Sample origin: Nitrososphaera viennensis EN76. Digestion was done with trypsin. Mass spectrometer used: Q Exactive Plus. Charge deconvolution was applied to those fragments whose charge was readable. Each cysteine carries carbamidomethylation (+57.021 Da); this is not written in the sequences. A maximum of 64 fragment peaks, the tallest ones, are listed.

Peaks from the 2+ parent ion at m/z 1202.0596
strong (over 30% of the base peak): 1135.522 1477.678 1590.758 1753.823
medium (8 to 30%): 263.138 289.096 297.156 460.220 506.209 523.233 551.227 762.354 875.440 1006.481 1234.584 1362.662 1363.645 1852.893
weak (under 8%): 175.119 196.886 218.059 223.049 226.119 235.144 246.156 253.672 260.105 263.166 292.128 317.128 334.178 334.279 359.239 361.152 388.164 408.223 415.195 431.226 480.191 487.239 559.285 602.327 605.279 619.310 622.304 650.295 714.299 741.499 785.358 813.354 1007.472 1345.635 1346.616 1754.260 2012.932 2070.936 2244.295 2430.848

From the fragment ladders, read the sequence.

The precursor at m/z 1202.0596 with charge 2+ has a neutral mass of 2402.105 Da.

Start at 19.018 (water plus a proton) and follow the y series from the C-terminus:
y1 175.119: +156.101 = R
y2 246.156: +71.037 = A
y3 359.239: +113.083 = L/I
y5 602.327: +243.088 = a mass that would fit D + Q, or E + N, or G + W
y6 762.354: +160.027 = C(+57.02)
y7 875.440: +113.086 = L/I
y8 1006.481: +131.041 = M
y9 1135.522: +129.041 = E
y10 1234.584: +99.062 = V
y11 1362.662: +128.078 = Q
y12 1477.678: +115.016 = D
y13 1590.758: +113.080 = L/I
y14 1753.823: +163.065 = Y
y15 1852.893: +99.070 = V
y16 2012.932: +160.039 = C(+57.02)
Whole peptide (MH+) minus the last y ion: 390.18 = a gap (residues unknown)

b series, reading in from the N-terminus, initial value a proton (1.007):
b2 263.138: +262.131 = a mass that would fit V + Y
b3 334.178: +71.040 = A
b5 551.227: +217.049 = a mass that would fit C(+57.02) + G
b6 650.295: +99.068 = V
b7 813.354: +163.059 = Y

From b 334.178, y 2012.932 and the neutral mass: 57.01 = G

From these steps alone: <262.131>AGCVYLDQVEMLC<243.088>LAR. I and L are not distinguished.

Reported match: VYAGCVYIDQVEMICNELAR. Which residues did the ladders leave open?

VY weighs 262.132, for the gap of 262.131.
NE weighs 243.086, for the gap of 243.088.
The peptide's calculated mass is 2402.107 Da.

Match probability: 99%
Peak identities: y1 175.12, y2 246.16, y3 359.24, y5 602.33, y6 762.35, y7 875.44, y8 1006.48, y9 1135.52, y10 1234.58, y11 1362.66, y12 1477.68, y13 1590.76, y14 1753.82, y15 1852.89, y16 2012.93, b2 263.14, b3 334.18, b5 551.23, b6 650.30, b7 813.35, y11-NH3 1345.64, a2 235.14, a5 523.23, a6 622.30, internal GC 218.06, internal CV 260.11, internal AGC 289.10, internal YAG 292.13, internal GCV 317.13, internal ICN 388.16, internal GCVY 480.19